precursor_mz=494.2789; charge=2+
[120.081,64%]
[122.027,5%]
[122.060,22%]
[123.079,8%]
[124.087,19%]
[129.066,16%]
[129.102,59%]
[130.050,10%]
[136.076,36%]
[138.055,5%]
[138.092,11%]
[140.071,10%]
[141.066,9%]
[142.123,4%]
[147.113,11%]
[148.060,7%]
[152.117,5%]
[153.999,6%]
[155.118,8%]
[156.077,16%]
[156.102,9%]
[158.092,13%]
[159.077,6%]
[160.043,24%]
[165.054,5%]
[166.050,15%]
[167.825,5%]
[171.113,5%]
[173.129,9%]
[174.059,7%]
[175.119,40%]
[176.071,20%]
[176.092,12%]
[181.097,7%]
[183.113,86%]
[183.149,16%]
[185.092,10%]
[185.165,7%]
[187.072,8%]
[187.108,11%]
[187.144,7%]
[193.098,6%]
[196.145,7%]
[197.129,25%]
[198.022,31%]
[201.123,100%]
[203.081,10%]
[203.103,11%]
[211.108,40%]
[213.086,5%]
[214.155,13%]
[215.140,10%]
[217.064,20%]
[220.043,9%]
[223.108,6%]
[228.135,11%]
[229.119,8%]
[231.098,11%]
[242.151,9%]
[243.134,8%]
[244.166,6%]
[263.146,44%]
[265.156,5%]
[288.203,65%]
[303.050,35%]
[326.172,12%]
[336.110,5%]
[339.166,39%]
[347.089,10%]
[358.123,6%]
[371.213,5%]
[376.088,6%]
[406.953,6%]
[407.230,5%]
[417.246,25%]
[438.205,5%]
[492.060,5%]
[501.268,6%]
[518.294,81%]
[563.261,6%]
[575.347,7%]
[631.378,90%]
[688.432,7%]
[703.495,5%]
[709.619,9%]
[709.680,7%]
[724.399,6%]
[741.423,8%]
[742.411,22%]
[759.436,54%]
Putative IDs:
* EVQLTELR	firm
Formula: C42H74N12O15 | Matched intensity: 38% | Bond coverage: 6 of 7 | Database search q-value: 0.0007 | Protein's organism: Homo sapiens | Specificity: one end was not made by the enzyme
Labelled peaks:
y1	175.12
y2	288.20
y3	417.25
y4	518.29
y5	631.38
y6	759.44
b2	229.12
y1-NH3	158.09
y4-NH3	501.27
y6-H2O	741.42
y6-NH3	742.41
y6-H2O^2	371.21
b2-H2O	211.11
b3-H2O	339.17
a2	201.12

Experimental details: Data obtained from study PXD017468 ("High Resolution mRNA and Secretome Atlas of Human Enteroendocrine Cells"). The sample comes from Homo sapiens. Sample details: material: organoid conditioned medium; treatment: forskolin; dose: 10 µM; time: 24 h secretion after 5 days differentiation; extract: 10 kDa filtrate, endogenous peptides. Peptides were generated by digestion with trypsin. The measurements used Q Exactive HF as the mass spectrometer and HCD for fragmentation.